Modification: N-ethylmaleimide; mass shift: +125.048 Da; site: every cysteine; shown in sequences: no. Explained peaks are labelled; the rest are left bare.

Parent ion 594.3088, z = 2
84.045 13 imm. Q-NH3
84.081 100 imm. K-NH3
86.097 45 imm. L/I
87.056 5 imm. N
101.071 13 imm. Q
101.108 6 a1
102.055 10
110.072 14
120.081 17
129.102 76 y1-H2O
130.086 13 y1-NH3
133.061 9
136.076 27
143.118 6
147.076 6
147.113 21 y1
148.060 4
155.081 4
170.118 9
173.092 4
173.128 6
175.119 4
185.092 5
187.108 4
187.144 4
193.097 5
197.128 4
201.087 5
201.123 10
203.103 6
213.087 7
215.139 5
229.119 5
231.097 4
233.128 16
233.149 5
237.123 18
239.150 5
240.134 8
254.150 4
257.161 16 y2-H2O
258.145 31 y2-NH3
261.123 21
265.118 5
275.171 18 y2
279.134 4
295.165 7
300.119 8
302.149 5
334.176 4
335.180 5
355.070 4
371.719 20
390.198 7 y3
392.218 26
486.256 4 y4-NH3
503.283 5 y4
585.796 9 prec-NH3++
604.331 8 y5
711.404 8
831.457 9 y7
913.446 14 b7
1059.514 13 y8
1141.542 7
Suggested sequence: KCNLTLDQK
Match confidence: very strong
PTMs: only the fixed ones | Elemental formula: C50H86N14O17S | Theoretical neutral mass: 1186.6016 Da | Mass error: +1.2 ppm | Matched intensity: 54% | Precursor neutral mass: 1186.603 Da

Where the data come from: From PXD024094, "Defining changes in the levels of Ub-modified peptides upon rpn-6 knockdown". The sample was obtained from Caenorhabditis elegans. Study of how proteasome loss changes ubiquitinated peptides in young adult Caenorhabditis elegans. Day-5 adult worms were fed control vector RNAi or rpn-6 RNAi, and diGly-modified peptides were enriched and quantified label-free. Peptides were produced with trypsin as the protease. Spectra were recorded on Q Exactive HF using HCD fragmentation.